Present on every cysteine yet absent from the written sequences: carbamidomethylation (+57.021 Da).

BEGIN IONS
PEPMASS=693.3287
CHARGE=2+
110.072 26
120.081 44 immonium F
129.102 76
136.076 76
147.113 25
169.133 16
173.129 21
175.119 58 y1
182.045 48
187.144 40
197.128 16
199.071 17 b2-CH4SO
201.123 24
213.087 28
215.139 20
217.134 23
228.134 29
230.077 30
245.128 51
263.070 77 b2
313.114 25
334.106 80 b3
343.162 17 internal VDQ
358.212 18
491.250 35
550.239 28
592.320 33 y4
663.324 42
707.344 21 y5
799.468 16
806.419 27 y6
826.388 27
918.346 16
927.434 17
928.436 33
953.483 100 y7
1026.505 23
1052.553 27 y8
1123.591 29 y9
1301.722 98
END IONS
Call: DM(+15.99)AVFVDQW(+3.99)VR (0.85)
Calculated mass: 1384.6445 Da
Explained intensity: 36%
Bonds covered: 7 of 10
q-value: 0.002
Precursor neutral mass: 1384.643 Da
Order not shown by the fragments: D1-M2, Q8-V10

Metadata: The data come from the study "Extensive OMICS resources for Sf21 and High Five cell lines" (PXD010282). The study covers Spodoptera frugiperda and Trichoplusia ni. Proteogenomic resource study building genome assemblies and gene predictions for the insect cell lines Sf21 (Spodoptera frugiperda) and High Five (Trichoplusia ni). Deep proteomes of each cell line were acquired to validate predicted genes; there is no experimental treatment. Recorded for this sample: strain: Sf21; material: cells; extract: tryptic peptides, high pH reversed-phase prefractionated; method: MaxQuant Andromeda peak list, HCD FTMS. Proteolytic enzyme: trypsin. The software merged each recognised isotope cluster into one peak at charge 1.